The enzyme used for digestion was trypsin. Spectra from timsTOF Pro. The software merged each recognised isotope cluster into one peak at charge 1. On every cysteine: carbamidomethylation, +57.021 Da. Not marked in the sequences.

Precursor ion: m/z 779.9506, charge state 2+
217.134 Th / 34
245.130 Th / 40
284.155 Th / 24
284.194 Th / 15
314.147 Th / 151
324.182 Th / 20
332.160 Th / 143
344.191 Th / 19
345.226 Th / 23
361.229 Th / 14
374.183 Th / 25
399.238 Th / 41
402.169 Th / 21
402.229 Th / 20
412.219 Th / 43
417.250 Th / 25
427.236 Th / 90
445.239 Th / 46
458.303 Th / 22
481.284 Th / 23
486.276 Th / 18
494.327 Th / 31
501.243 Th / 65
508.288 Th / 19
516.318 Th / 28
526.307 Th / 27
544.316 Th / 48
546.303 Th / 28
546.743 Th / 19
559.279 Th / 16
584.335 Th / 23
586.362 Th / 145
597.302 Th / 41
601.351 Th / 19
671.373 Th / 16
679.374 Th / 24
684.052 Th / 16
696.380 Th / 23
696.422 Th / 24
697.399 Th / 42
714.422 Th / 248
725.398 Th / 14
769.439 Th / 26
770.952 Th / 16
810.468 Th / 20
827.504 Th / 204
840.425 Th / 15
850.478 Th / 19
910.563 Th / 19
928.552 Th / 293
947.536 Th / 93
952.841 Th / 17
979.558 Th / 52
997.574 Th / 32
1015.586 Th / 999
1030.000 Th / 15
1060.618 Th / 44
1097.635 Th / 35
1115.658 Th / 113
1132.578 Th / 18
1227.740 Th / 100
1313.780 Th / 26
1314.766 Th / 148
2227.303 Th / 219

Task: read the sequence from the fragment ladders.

The precursor's neutral mass is 1557.887 Da, given m/z 779.9506 and charge 2+.

y-ion series, C-terminus onward, starting at 19.018 (water plus a proton):
y 345.226: +326.208 = a stretch that the mass alone does not identify
y 458.303: +113.077 = L/I
y 586.362: +128.059 = Q
y 714.422: +128.060 = Q
y 827.504: +113.082 = L/I
y 928.552: +101.048 = T
y 1015.586: +87.034 = S
y 1227.740: +212.154 = a gap consistent with L/I + V
y 1314.766: +87.026 = S
Between the last y ion and the whole peptide (MH+): 244.13 = a gap consistent with F + P, or L/I + M

b ladder as read from the N-terminus, with a proton (1.007) as the base:
b2 245.130: +244.123 = a gap consistent with F + P, or L/I + M
b3 332.160: +87.030 = S
b4 445.239: +113.079 = L/I
b5 544.316: +99.077 = V

These singly charged ions give only part of the sequence: [244.123]SLVSTLQQL[326.208]. Any L could be I.

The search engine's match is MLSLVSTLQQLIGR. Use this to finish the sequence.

The gap of 244.123 is ML, calculated 244.125.
The gap of 326.208 is IGR, calculated 326.207.
Peptide mass: 1557.891 Da (calculated).

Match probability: 99%
Matched peaks: 217.13 a2; 245.13 b2; 284.19 int LIG; 314.15 b3-18; 332.16 b3; 345.23 y3; 417.25 a4; 427.24 b4-18; 445.24 b4; 458.30 y4; 508.29 y9^2+; 516.32 a5; 526.31 b5-18; 544.32 b5; 586.36 y5; 697.40 y6-17; 714.42 y6; 770.95 p-18^2+; 810.47 y7-17; 827.50 y7; 928.55 y8; 997.57 y9-18; 1015.59 y9; 1097.64 y10-17; 1227.74 y11; 1314.77 y12